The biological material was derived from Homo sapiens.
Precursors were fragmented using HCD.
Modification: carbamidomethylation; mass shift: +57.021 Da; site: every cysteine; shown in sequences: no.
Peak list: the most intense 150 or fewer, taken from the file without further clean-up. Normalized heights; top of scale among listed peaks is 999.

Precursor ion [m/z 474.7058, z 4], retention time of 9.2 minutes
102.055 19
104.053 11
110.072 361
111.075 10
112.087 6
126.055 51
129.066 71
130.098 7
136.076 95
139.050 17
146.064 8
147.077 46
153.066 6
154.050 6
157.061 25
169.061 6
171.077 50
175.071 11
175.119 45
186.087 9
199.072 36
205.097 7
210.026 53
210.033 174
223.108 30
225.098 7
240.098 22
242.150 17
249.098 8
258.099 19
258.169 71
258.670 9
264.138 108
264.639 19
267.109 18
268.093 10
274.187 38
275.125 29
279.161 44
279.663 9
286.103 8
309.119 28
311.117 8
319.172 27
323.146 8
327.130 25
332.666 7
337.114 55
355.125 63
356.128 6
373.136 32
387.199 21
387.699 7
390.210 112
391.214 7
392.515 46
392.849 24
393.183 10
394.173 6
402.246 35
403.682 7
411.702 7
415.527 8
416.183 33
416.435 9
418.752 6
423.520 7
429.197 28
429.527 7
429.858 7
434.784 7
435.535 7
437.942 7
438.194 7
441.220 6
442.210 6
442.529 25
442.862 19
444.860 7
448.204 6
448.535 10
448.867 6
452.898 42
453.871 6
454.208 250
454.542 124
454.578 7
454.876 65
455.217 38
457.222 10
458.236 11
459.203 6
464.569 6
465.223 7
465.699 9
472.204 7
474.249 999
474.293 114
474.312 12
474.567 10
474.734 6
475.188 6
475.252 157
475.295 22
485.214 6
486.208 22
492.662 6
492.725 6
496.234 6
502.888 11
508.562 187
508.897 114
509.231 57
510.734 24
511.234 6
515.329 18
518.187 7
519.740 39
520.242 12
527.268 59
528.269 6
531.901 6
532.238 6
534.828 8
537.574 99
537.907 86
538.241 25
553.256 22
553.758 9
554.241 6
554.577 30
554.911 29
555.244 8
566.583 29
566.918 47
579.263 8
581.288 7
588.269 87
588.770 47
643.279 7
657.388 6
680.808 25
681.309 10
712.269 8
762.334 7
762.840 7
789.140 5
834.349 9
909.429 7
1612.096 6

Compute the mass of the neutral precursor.
It is 1894.794 Da, since (m/z − 1.00728) × 4 gives that value.

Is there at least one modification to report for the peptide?
Yep: cyclisation to pyroglutamate on the N-terminus.

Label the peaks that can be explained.
ion	m/z
imm. E	102.055
imm. H	110.072
imm. H+i	111.075
imm. R-NH3	112.087
imm. Y	136.076
internal-SS-CO	147.077
internal-SS-H2O	157.061
a2	171.077
internal-SS	175.071
y1	175.119
internal-GQ	186.087
b2	199.072
internal-SH	225.098
internal-HE-H2O	249.098
y5(2+)	264.138
y5(2+)+i	264.639
internal-HE	267.109
b3-H2O	268.093
internal-HH	275.125
b3	286.103
y3	319.172
internal-GQH	323.146
y6(2+)	332.666
b4-H2O	355.125
b4-H2O+i	356.128
b4	373.136
y4	390.210
y4+i	391.214
y11(3+)	392.515
y11(3+)+i	392.849
y11(3+)+2i	393.183
y8(2+)	411.702
y13(3+)	454.208
y13(3+)+i	454.542
y13(3+)+2i	454.876
y9(2+)	455.217
internal-YGQH	486.208
y14(3+)	508.562
y14(3+)+i	508.897
y14(3+)+2i	509.231
y10-H2O(2+)	510.734
y10-H2O(2+)+i	511.234
b5-H2O	518.187
y10(2+)	519.740
y10(2+)+i	520.242
y5	527.268
y5+i	528.269
y15(3+)	537.574
y15(3+)+i	537.907
y15(3+)+2i	538.241
y16(3+)	566.583
y16(3+)+i	566.918
y11-H2O(2+)	579.263
y11(2+)	588.269
y11(2+)+i	588.770
y13(2+)	680.808
y13(2+)+i	681.309
y14(2+)	762.334
y14(2+)+i	762.840
y9	909.429

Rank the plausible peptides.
{"(-17.03)-QSSSYGQHESASHHASGR": "99%"}

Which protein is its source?
Hornerin (HRNR, Q86YZ3), residues 863 to 880.

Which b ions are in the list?
b2, b3 and b4.

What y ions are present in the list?
y1, y3, y4, y5, y6, y8, y9, y10, y11, y13, y14, y15 and y16.